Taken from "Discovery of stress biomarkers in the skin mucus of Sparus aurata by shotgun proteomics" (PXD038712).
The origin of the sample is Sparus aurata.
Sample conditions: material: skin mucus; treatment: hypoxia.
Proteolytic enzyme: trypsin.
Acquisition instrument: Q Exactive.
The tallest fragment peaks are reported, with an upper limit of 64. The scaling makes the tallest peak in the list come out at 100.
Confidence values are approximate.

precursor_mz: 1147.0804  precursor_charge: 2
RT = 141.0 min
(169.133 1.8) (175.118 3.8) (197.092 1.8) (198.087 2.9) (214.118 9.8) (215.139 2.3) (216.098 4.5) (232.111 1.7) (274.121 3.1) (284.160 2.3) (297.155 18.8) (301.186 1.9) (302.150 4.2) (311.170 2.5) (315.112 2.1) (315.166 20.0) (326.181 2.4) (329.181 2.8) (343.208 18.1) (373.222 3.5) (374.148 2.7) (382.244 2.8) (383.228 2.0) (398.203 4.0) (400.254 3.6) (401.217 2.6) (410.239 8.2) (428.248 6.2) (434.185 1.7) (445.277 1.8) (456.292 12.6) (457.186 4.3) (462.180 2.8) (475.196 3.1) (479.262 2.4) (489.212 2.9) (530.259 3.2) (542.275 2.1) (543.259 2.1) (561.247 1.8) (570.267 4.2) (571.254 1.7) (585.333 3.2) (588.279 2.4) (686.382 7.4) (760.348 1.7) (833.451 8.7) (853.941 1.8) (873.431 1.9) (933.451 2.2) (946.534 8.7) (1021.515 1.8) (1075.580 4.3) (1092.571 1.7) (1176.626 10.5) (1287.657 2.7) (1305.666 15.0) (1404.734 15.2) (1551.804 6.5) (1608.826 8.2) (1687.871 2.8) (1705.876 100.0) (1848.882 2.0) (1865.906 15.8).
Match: VNTLC(cam)PGFVQ(deam)TELFTEIPAR [0.99]
Modified residues: carbamidomethylation on C5 and deamidation on Q10
Molecular formula: C103H161N25O32S
Calculated monoisotopic mass: 2292.1460 Da
Error: +0.1 ppm
Matched intensity: 88%
Bond coverage: 17 of 19
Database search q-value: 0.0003
From protein: 15-hydroxyprostaglandin dehydrogenase [NAD(+)] (zgc:56585, A0A671YDM0)
Measured neutral mass: 2292.146 Da
Ions assigned:
175.12,y1
197.09,b2-NH3
198.09,internal NT-H2O
214.12,b2
215.14,internal TL
216.10,internal NT
274.12,internal LC(cam)
297.16,b3-H2O
302.15,internal PGF
311.17,internal NTL-H2O
315.11,internal C(cam)PG
315.17,b3
326.18,y3-NH3
329.18,internal NTL
343.21,y3
400.25,a4
401.22,internal PGFV
410.24,b4-H2O
428.25,b4
456.29,y4
462.18,internal C(cam)PGF
489.21,internal NTLC(cam)
530.26,internal PGFVQ(deam)
570.27,b5-H2O
571.25,b5-NH3
585.33,y5
588.28,b5
686.38,y6
833.45,y7
933.45,y16 2+
946.53,y8
1075.58,y9
1176.63,y10
1287.66,y11-H2O
1305.67,y11
1404.73,y12
1551.80,y13
1608.83,y14
1687.87,y15-H2O
1705.88,y15
1848.88,y16-NH3
1865.91,y16